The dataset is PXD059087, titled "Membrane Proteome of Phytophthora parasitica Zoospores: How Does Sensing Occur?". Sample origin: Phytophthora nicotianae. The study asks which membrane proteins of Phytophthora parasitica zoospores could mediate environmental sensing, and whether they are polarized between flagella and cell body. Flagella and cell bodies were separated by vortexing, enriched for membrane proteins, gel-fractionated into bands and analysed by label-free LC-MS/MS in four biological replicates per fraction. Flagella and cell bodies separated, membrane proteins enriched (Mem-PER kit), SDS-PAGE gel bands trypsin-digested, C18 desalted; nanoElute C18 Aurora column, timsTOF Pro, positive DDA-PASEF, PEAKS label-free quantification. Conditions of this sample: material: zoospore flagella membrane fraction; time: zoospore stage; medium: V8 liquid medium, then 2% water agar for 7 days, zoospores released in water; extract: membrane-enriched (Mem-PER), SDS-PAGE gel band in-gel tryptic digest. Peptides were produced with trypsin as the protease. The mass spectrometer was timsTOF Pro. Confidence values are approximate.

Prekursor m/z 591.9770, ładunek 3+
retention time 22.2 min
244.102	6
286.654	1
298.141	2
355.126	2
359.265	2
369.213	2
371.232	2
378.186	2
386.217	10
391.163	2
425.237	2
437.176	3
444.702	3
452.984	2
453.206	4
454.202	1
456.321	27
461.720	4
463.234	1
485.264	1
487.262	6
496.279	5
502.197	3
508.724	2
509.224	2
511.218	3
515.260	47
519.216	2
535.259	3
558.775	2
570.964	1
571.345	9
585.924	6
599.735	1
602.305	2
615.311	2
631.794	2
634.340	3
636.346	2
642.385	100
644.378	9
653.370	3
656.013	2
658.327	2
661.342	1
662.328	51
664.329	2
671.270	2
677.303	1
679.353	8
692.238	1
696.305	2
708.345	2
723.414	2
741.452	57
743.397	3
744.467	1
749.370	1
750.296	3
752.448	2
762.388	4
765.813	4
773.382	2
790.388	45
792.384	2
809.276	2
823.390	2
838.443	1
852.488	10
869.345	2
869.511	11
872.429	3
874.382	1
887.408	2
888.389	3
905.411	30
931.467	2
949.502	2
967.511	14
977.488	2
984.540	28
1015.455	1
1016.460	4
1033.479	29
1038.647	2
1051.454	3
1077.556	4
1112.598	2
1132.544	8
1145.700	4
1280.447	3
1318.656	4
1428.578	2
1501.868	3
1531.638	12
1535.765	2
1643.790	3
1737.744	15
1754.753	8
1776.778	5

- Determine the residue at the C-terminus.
  Residue: lysine (K).

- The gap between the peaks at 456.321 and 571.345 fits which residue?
  That is a gap of 115.024, so it matches aspartate (D) (residue mass 115.027).

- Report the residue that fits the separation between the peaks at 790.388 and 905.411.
  The gap is 115.023, which matches aspartate (D), residue mass 115.027.

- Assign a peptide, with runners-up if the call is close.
  RQTEFQDQVADPLVK
ID confidence: 99%

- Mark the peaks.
  359.265 [y3]; 371.232 [y7^2+]; 386.217 [b3]; 391.163 [int(FQD)]; 444.702 [b7-17^2+]; 453.206 [b7^2+]; 456.321 [y4]; 487.262 [a4]; 508.724 [b8-17^2+]; 515.260 [b4]; 571.345 [y5]; 642.385 [y6]; 662.328 [b5]; 741.452 [y7]; 762.388 [a6]; 790.388 [b6]; 852.488 [y8-17]; 869.511 [y8]; 887.408 [b7-18]; 888.389 [b7-17]; 905.411 [b7]; 967.511 [y9-17]; 984.540 [y9]; 1015.455 [b8-18]; 1016.460 [b8-17]; 1033.479 [b8]; 1112.598 [y10]; 1132.544 [b9]

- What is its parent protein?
  PB1 domain-containing protein (L917_20156, W2K415), residues 91 to 105; it is shared, with other genes numbering 3.